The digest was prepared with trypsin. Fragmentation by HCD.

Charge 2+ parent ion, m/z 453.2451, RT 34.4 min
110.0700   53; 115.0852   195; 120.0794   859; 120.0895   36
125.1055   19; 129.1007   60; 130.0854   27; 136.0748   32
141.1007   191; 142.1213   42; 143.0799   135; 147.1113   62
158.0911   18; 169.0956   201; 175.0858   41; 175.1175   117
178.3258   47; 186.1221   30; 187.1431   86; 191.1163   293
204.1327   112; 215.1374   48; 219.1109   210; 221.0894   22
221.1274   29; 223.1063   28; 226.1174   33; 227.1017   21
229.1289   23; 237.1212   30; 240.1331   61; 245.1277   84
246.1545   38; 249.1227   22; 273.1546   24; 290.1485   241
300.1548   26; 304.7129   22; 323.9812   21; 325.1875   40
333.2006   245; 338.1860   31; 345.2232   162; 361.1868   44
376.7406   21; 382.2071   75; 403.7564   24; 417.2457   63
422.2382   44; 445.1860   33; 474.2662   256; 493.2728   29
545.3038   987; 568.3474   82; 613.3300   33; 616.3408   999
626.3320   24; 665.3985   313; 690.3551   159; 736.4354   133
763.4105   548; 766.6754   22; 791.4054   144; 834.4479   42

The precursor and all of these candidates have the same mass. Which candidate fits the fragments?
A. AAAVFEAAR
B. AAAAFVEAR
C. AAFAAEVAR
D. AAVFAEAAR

Candidate C. Matched fragment ions of the b and y series: 6 for A, 7 for B, 13 for C and 6 for D.

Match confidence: 99%
Peak labels: 115.0852 -> a2 | 120.0794 -> immonium F | 143.0799 -> b2 | 158.0911 -> y1-NH3 | 175.1175 -> y1 | 191.1163 -> internal AF-CO | 219.1109 -> internal AF | 229.1289 -> y2-NH3 | 246.1545 -> y2 | 273.1546 -> y5++ | 290.1485 -> b3 | 300.1548 -> internal AEV | 345.2232 -> y3 | 361.1868 -> b4 | 382.2071 -> y7++ | 474.2662 -> y4 | 545.3038 -> y5 | 616.3408 -> y6 | 763.4105 -> y7 | 834.4479 -> y8